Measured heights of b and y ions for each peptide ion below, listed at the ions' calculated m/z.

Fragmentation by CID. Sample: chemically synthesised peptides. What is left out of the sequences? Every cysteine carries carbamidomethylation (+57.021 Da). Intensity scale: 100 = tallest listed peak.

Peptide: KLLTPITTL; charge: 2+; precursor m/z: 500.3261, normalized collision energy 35
(233.150, 30) = y2
(242.186, 2) = b2
(334.197, 20) = y3
(355.270, 38) = b3
(384.255, 2) = b7++
(434.779, 33) = b8++
(447.281, 8) = y4
(456.318, 100) = b4
(544.334, 90) = y5
(645.382, 42) = y6
(666.455, 35) = b6
(758.466, 3) = y7
(767.503, 50) = b7
(868.550, 42) = b8

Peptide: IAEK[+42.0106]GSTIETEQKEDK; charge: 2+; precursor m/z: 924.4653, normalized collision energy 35
(262.140, 7) = y2
(314.171, 2) = b3
(391.182, 11) = y3
(421.735, 3) = b8++
(484.277, 23) = b4
(486.256, 3) = b9++
(503.738, 9) = y8++
(519.277, 14) = y4
(541.298, 1) = b5
(560.280, 4) = y9++
(601.301, 4) = b11++
(628.330, 6) = b6
(647.336, 31) = y5
(654.320, 8) = y11++
(665.330, 2) = b12++
(682.831, 5) = y12++
(729.378, 5) = b7
(767.883, 49) = y13++
(776.378, 16) = y6
(832.405, 67) = y14++
(842.462, 16) = b8
(851.413, 28) = b15++
(867.923, 38) = y15++
(877.426, 74) = y7
(971.504, 11) = b9
(1006.469, 88) = y8
(1072.552, 1) = b10
(1119.553, 41) = y9
(1201.595, 16) = b11
(1220.600, 37) = y10
(1307.633, 40) = y11
(1329.653, 5) = b12
(1364.654, 100) = y12
(1457.748, 6) = b13
(1534.760, 16) = y13
(1586.791, 16) = b14
(1663.802, 4) = y14
(1701.818, 8) = b15
(1734.839, 3) = y15

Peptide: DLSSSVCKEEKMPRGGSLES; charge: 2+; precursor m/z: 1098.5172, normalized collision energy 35
(549.251, 1) = y6
(568.250, 2) = b10++
(589.283, 3) = b6
(697.818, 9) = b12++
(705.353, 5) = y7
(724.364, 3) = y13++
(746.345, 1) = b13++
(749.313, 3) = b7
(802.405, 100) = y8
(804.379, 17) = y14++
(824.395, 6) = b14++
(852.906, 4) = b15++
(853.914, 14) = y15++
(877.408, 4) = b8
(881.417, 7) = b16++
(897.430, 16) = y16++
(924.933, 5) = b17++
(933.446, 66) = y9
(940.946, 19) = y17++
(981.475, 14) = b18++
(984.462, 35) = y18++
(1006.451, 20) = b9
(1041.004, 95) = y19++
(1045.996, 77) = b19++
(1061.541, 57) = y10

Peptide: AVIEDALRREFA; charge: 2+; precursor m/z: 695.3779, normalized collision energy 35
(237.123, 1) = y2
(284.197, 2) = b3
(396.230, 14) = y6++
(413.239, 2) = b4
(431.748, 73) = y7++
(489.262, 19) = y8++
(512.799, 9) = b9++
(522.267, 10) = y4
(528.266, 2) = b5
(553.783, 3) = y9++
(577.320, 28) = b10++
(599.304, 3) = b6
(610.325, 9) = y10++
(650.854, 16) = b11++
(659.859, 100) = y11++
(678.368, 9) = y5
(712.388, 2) = b7
(791.452, 2) = y6
(862.489, 5) = y7
(868.489, 6) = b8
(977.516, 2) = y8

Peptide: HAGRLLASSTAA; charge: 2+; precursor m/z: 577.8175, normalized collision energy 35
(209.103, 6) = b2
(262.140, 1) = y3
(349.172, 2) = y4
(360.219, 4) = b7++
(403.735, 9) = b8++
(422.226, 2) = b4
(436.204, 5) = y5
(445.259, 2) = y9++
(447.251, 13) = b9++
(473.769, 1) = y10++
(497.775, 58) = b10++
(507.241, 8) = y6
(509.288, 2) = y11++
(533.294, 100) = b11++
(535.310, 5) = b5
(620.325, 3) = y7
(648.394, 16) = b6
(719.431, 18) = b7
(733.409, 1) = y8
(806.463, 6) = b8
(893.495, 4) = b9
(946.532, 19) = y10
(994.543, 3) = b10
(1017.569, 11) = y11

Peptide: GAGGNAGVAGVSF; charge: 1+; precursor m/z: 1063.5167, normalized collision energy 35
(357.152, 6) = b5
(428.189, 6) = b6
(480.245, 7) = y5
(485.210, 3) = b7
(579.314, 6) = y6
(584.279, 21) = b8
(655.316, 20) = b9
(707.372, 20) = y8
(712.337, 12) = b10
(811.406, 100) = b11
(878.437, 3) = y10
(898.438, 60) = b12
(935.458, 29) = y11
(1006.495, 8) = y12

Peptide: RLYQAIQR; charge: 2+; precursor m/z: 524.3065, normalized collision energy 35
(175.119, 48) = y1
(270.192, 6) = b2
(303.178, 10) = y2
(316.679, 6) = b5++
(389.714, 3) = y6++
(416.262, 13) = y3
(433.256, 13) = b3
(487.299, 19) = y4
(561.314, 29) = b4
(615.357, 45) = y5
(632.352, 68) = b5
(745.436, 100) = b6
(778.421, 77) = y6
(873.494, 90) = b7
(891.505, 71) = y7

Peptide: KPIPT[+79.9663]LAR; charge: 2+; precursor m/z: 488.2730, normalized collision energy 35
(175.119, 35) = y1
(218.650, 8) = b4++
(226.155, 39) = b2
(246.156, 22) = y2
(270.631, 10) = y4++
(309.157, 7) = b5++
(319.157, 7) = y5++
(339.239, 75) = b3
(359.240, 53) = y3
(365.699, 8) = b6++
(375.699, 76) = y6++
(401.217, 15) = b7++
(424.225, 58) = y7++
(436.292, 21) = b4
(540.254, 39) = y4
(617.306, 22) = b5
(637.307, 100) = y5
(730.390, 15) = b6
(750.391, 57) = y6
(801.427, 30) = b7
(847.444, 46) = y7

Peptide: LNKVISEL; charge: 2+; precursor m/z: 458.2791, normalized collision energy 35
(132.102, 5) = y1
(228.134, 20) = b2
(261.145, 6) = y2
(348.177, 68) = y3
(356.229, 16) = b3
(392.732, 37) = b7++
(401.737, 4) = y7++
(560.329, 18) = y5
(568.382, 100) = b5
(655.414, 14) = b6
(688.424, 47) = y6
(784.456, 47) = b7
(802.467, 18) = y7

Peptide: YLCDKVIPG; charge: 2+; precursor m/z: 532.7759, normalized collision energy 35
(173.092, 36) = y2
(277.155, 4) = b2
(286.176, 2) = y3
(394.702, 2) = y7++
(437.185, 2) = b3
(446.733, 2) = b7++
(495.260, 4) = b8++
(628.366, 3) = y6
(779.376, 3) = b6
(788.397, 11) = y7
(892.460, 100) = b7

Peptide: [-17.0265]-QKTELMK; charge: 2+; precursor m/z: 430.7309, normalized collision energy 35
(147.113, 24) = y1
(240.134, 53) = b2
(260.644, 6) = y4++
(278.153, 34) = y2
(311.167, 2) = y5++
(341.182, 13) = b3
(357.678, 4) = b6++
(375.215, 3) = y6++
(391.237, 58) = y3
(470.225, 18) = b4
(520.280, 37) = y4
(583.309, 18) = b5
(621.328, 100) = y5
(714.349, 27) = b6